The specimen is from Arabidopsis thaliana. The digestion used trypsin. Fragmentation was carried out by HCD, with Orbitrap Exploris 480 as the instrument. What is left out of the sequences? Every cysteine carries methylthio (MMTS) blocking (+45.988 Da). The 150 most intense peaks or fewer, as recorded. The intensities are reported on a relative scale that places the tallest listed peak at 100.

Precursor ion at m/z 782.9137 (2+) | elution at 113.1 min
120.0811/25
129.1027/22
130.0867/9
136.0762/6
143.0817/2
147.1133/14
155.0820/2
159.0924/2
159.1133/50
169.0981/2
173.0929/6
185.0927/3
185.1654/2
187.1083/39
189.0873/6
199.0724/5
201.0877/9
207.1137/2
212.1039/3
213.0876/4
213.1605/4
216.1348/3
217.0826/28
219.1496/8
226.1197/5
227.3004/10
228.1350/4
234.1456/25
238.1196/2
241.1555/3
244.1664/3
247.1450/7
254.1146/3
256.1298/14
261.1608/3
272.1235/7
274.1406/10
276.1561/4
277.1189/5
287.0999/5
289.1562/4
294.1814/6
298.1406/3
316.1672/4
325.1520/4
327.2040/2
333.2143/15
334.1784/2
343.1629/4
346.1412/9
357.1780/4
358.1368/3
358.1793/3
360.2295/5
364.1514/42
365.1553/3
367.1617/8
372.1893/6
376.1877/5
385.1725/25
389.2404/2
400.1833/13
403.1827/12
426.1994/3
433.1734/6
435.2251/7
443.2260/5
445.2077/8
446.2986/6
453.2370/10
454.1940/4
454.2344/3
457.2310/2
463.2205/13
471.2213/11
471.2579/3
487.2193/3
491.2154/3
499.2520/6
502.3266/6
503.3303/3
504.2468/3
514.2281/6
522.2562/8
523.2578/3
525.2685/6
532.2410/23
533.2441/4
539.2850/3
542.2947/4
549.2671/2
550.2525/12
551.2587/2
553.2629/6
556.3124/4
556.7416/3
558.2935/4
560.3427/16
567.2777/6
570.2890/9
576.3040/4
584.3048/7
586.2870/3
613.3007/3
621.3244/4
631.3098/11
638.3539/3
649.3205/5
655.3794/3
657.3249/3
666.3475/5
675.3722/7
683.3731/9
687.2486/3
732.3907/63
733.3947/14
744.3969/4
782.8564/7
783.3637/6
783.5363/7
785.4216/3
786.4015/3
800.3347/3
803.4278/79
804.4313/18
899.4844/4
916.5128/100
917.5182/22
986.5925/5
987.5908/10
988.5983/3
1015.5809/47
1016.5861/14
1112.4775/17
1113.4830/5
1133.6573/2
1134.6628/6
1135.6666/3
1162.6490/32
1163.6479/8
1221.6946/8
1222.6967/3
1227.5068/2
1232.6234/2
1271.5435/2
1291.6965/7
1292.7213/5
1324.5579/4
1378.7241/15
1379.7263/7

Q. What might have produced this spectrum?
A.
* SVSEFVLAGDNLVSK | 0.99

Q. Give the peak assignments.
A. 120.0811: Imm-F, 129.1027: y_1-H2O, 130.0867: y_1-NH3, 147.1133: y_1, 159.1133: a_2, 169.0981: b_2-H2O, 185.1654: int(VL-CO), 187.1083: b_2, 189.0873: int(SE-CO), 199.0724: int(SE-H2O), 213.1605: int(VL), 216.1348: y_2-H2O, 217.0826: int(SE), 219.1496: int(FV-CO), 228.1350: int(NL), 234.1456: y_2, 247.1450: int(FV), 256.1298: b_3-H2O, 274.1406: b_3, 277.1189: int(EF), 287.0999: int(GDN), 327.2040: int(NLV), 333.2143: y_3, 343.1629: int(DNL), 346.1412: int(SEF-H2O), 357.1780: int(LAGD), 358.1368: int(AGDN), 358.1793: int(EFV-H2O), 360.2295: int(FVL), 364.1514: int(SEF), 365.1553: int(SEF)+i, 376.1877: int(EFV), 385.1725: b_4-H2O, 400.1833: int(GDNL), 403.1827: b_4, 446.2986: y_4, 463.2205: int(VSEF), 522.2562: a_5, 523.2578: a_5+i, 532.2410: b_5-H2O, 533.2441: b_5-H2O+i, 550.2525: b_5, 551.2587: b_5+i, 560.3427: y_5, 621.3244: a_6, 631.3098: b_6-H2O, 649.3205: b_6, 675.3722: y_6, 732.3907: y_7, 733.3947: y_7+i, 744.3969: b_7-H2O, 785.4216: y_8-H2O, 786.4015: y_8-NH3, 803.4278: y_8, 804.4313: y_8+i, 899.4844: y_9-NH3, 916.5128: y_9, 917.5182: y_9+i, 1015.5809: y_10, 1016.5861: y_10+i, 1162.6490: y_11, 1163.6479: y_11+i, 1232.6234: b_12, 1291.6965: y_12, 1378.7241: y_13, 1379.7263: y_13+i

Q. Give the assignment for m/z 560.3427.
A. The peak at m/z 560.3427 comes from y_5, that is, the last 5 residues (NLVSK), charge 1+.

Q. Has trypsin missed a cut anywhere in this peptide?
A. Count: 0.

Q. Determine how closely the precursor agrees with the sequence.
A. From the calculated m/z, 782.9145, an error of -1.0 ppm follows.